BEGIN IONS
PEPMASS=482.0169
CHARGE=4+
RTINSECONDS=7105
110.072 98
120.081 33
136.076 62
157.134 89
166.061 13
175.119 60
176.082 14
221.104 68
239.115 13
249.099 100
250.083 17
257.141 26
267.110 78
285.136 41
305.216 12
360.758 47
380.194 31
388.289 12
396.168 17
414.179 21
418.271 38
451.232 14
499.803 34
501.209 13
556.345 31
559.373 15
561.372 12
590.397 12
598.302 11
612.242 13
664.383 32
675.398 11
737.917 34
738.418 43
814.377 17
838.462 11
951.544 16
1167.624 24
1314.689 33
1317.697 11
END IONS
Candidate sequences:
* ALEHFTDLYDIK[TMTpro]R | 0.99
Modifications: a TMTpro tag on K12; Monoisotopic mass: 1924.0379 Da; Error: +0.3 ppm; Precursor neutral mass: 1924.038 Da; Order taken from the database: A1-H4, T6-D7, I11-K12
Peak identities:
110.072 imm. H
120.081 imm. F
136.076 imm. Y
157.134 a2
175.119 y1
239.115 int(EH-28)
249.099 int(EH-18)
257.141 int(HF-28)
267.110 int(EH)
285.136 int(HF)
305.216 cleaved tag
360.758 y3^2
380.194 int(LEH)
396.168 int(EHF-18)
414.179 int(EHF)
418.271 y4^2
451.232 b4
499.803 y5^2
501.209 int(HFTD)
556.345 y6^2
590.397 y2-17
598.302 b5
664.383 y8^2
737.917 y9^2
738.418 y9^2 M+1
814.377 b7

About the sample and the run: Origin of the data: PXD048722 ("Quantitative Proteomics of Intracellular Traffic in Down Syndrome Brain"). Sample origin: Mus musculus. Conditions of this sample: strain: Ts65Dn x B6C3F1 offspring; material: cerebral cortex synaptic fraction; extract: Triton-insoluble synaptic fraction. Protease: trypsin. Measured on Orbitrap Fusion.